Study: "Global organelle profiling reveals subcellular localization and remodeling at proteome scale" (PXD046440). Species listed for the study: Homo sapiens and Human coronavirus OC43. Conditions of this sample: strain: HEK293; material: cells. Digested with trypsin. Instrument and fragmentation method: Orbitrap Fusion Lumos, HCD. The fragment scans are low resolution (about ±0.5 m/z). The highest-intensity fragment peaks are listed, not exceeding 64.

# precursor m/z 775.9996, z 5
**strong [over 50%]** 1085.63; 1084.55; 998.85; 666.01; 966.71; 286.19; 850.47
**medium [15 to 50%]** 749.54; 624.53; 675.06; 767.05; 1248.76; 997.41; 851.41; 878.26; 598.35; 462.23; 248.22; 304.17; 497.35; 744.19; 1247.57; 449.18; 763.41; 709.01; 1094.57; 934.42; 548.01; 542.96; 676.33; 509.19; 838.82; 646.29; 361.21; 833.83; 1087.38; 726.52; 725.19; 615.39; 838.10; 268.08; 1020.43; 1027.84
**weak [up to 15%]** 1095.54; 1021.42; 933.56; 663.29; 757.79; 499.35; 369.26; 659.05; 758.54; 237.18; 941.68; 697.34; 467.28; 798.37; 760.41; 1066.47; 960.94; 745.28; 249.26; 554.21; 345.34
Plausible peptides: {"GTPLGTPATSPPPAPLC[+57.0215]HSDDYVHISLPQATVTPPRK": 0.90}
Modifications: carbamidomethylation on C17
Elemental formula: C172H271N47O53S
Precursor mass error: -1.5 ppm
Matched intensity: 23%
Protein's organism: Homo sapiens
Observed mass: 3874.962 Da
Interpreted peaks: 998.85 is y27+++ | 624.53 is b7 | 997.41 is y9 | 598.35 is y5 | 497.35 is y4 | 709.01 is y19+++ | 1094.57 is y10 | 548.01 is y10++ | 509.19 is b6-H2O | 1027.84 is y28+++ | 1095.54 is y10 isotope | 499.35 is y9++ or a6 | 369.26 is b4 | 697.34 is y6 | 798.37 is y7